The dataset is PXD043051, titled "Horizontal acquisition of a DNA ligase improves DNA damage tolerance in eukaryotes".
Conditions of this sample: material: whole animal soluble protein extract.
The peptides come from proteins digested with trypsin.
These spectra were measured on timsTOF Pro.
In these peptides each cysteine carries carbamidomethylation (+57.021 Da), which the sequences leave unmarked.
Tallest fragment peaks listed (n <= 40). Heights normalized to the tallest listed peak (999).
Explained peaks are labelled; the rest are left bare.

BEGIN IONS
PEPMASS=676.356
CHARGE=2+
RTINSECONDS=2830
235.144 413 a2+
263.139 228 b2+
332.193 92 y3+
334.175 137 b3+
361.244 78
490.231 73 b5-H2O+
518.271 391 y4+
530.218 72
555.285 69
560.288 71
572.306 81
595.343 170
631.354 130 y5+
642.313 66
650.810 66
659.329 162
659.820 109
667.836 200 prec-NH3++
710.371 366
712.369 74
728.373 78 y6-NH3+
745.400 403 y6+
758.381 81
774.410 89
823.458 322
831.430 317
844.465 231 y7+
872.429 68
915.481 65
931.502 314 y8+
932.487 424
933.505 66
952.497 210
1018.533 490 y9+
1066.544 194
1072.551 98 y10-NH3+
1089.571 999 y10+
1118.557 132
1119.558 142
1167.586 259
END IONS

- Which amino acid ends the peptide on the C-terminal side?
  K, that is, lysine.

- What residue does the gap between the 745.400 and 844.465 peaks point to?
  gap=99.065; residue=valine (V); residue mass=99.068

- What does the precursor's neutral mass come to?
  In daltons, 1350.697, from (m/z − 1.00728) × 2.

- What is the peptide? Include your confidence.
  #1 YVASSVNLWNAK	0.99
Looks chimeric with: GQTNELDSFTIK [z=2] - 361.244 = y3+, 530.218 = b5+, 595.343 = y5+, 710.371 = y6+, 823.458 = y7+, 952.497 = y8+, 1066.544 = y9+, 1167.586 = y10+